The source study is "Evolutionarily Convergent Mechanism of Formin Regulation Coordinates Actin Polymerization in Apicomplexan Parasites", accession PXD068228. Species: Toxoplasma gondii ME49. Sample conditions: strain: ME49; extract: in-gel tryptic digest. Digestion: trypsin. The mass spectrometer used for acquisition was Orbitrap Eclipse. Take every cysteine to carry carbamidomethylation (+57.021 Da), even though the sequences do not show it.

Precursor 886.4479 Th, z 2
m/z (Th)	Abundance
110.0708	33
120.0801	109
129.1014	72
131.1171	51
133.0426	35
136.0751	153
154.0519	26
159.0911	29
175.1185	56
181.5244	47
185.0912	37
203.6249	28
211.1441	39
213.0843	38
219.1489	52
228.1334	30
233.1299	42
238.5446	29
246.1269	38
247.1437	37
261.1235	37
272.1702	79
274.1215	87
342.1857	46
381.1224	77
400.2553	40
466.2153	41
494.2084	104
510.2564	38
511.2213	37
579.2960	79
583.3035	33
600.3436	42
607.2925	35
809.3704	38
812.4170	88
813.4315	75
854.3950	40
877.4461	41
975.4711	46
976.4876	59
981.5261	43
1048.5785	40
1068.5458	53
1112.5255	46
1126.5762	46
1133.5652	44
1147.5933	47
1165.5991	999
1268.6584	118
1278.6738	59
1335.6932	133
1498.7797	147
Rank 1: LCYGLPSGYASLFAPR - 99%
Error: +2.8 ppm; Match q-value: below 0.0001; From protein: HECT-domain (Ubiquitin-transferase) domain-containing protein (TGME49_291980, S8F0G4); Protein positions: 1674-1689; Organism: Toxoplasma gondii; Residues the ladder does not order: L1-C2, G8-A14
Ion assignments: 1165.5991 y11 | 136.0751 imm Y | 1498.7797 y14 | 1335.6932 y13 | 120.0801 imm F | 494.2084 b4 | 274.1215 b2 | 579.2960 a5 | 272.1702 y2 | 381.1224 int CYG | 1278.6738 y12 | 175.1185 y1 | 1068.5458 y10 | 1147.5933 y11-H2O | 981.5261 y9 | 877.4461 precursor-H2O^2 | 211.1441 int LP | 246.1269 a2 | 185.0912 int PS | 607.2925 b5 | 133.0426 imm C(cam) | 583.3035 y11^2